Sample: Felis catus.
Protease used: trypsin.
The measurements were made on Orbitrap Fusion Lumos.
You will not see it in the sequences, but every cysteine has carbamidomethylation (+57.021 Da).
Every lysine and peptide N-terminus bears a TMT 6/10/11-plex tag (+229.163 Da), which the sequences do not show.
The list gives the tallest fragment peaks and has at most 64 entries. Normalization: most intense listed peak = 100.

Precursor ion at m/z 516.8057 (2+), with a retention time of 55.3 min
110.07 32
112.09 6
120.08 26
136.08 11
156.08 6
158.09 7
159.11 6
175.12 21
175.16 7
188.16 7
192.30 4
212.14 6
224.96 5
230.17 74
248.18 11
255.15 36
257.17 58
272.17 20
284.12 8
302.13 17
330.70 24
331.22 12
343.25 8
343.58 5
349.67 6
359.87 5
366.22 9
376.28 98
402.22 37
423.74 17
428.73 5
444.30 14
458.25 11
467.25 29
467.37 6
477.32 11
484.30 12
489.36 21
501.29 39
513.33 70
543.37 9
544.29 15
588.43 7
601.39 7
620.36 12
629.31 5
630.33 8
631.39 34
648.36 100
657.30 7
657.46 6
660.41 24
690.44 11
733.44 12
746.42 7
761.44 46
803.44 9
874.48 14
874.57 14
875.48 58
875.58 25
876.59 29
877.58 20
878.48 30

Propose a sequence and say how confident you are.
- GDVFIPR: 99%

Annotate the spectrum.
immonium R-NH3 at 112.09 | immonium F at 120.08 | y1-NH3 at 158.09 | y1 at 175.12 | whole tag at 230.17 | y2-NH3 at 255.15 | y2 at 272.17 | b2 at 402.22 | b3 at 501.29 | a4 at 620.36 | y5 at 631.39 | b4 at 648.36 | a5 at 733.44 | y6 at 746.42 | b5 at 761.44